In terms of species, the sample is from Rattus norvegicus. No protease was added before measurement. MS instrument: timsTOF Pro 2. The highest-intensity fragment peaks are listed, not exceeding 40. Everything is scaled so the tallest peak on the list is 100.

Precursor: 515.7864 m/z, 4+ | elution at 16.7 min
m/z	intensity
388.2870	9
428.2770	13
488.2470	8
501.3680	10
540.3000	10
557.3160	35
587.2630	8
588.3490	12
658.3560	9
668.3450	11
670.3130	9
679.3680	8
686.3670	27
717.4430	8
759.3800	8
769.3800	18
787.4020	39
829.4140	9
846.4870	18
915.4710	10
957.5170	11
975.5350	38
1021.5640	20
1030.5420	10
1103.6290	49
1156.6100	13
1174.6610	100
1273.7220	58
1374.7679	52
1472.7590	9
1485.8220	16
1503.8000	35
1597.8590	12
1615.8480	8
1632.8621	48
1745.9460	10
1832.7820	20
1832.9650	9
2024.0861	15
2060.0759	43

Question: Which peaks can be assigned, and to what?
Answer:
* 388.29 = y3
* 501.37 = y4
* 717.44 = y6
* 846.49 = y7
* 975.54 = y8
* 1103.63 = y9
* 1174.66 = y10
* 1273.72 = y11
* 1374.77 = y12
* 1503.80 = y13
* 1632.86 = y14
* 1745.95 = y15
* 1832.97 = y16
* 428.28 = b4
* 557.32 = b5
* 686.37 = b6
* 787.40 = b7
* 957.52 = b9
* 1472.76 = b13
* 1156.61 = y10-H2O
* 679.37 = y12-NH3^2
* 1485.82 = y13-H2O
* 1615.85 = y14-NH3
* 540.30 = b5-NH3
* 668.35 = b6-H2O
* 769.38 = b7-H2O

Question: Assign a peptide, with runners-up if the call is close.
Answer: KVSIEETVAKEEESLKLK
Confidence: very strong, 99%
Other candidates: none close

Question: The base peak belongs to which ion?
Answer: The annotation at m/z 1174.6610 is y10, which stands for the last 10 residues (AKEEESLKLK), charge 1+.

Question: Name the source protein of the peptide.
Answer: Microtubule-associated protein 2 (Map2, P15146), residues 447 to 464.

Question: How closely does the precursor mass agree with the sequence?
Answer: The deviation from the calculated m/z of 515.7926 is -12.0 ppm.